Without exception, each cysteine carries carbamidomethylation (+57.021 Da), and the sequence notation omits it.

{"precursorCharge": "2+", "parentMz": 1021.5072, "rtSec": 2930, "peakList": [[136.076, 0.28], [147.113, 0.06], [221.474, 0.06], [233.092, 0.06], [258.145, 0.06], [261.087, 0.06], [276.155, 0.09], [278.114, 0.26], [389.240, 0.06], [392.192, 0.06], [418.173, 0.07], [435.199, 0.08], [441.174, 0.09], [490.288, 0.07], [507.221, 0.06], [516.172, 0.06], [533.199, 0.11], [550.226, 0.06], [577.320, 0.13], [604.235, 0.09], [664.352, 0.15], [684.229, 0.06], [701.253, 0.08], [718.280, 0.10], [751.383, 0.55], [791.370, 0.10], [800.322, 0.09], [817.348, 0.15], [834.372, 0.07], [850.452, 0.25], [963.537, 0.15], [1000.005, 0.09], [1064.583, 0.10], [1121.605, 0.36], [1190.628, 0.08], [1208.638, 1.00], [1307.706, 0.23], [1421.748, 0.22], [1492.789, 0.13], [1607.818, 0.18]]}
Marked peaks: y1 = 147.11, y2 = 276.16, y3 = 389.24, y4 = 490.29, y5 = 577.32, y6 = 664.35, y7 = 751.38, y8 = 850.45, y9 = 963.54, y10 = 1064.58, y11 = 1121.61, y12 = 1208.64, y13 = 1307.71, y14 = 1421.75, y15 = 1492.79, y16 = 1607.82, b2 = 278.11, b3 = 435.20, b4 = 550.23, b7 = 834.37, y2-H2O = 258.15, y12-H2O = 1190.63, b2-NH3 = 261.09, b3-NH3 = 418.17, b4-NH3 = 533.20, b5-NH3 = 604.24, b6-NH3 = 718.28, b7-NH3 = 817.35, imm(Y) = 136.08
Proposed peptide: YNR(cit)DANVSGTLVSSSTLEK
Confidence: 0.99
Modifications: citrullination on R3
Chemical formula: C85H140N24O34
Monoisotopic mass: 2040.9964 Da
Error: +1.7 ppm
Measured neutral mass: 2041.000 Da

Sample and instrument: Derived from Homo sapiens. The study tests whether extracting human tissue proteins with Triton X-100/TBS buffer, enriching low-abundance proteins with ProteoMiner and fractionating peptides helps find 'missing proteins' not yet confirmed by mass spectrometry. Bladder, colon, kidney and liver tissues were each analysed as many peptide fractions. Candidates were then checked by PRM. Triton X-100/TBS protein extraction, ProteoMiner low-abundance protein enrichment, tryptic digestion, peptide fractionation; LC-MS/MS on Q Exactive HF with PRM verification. Sample details: material: kidney tissue; method: LC-MS/MS, Q Exactive HF. The peptides result from digestion with trypsin. Fragmented by HCD.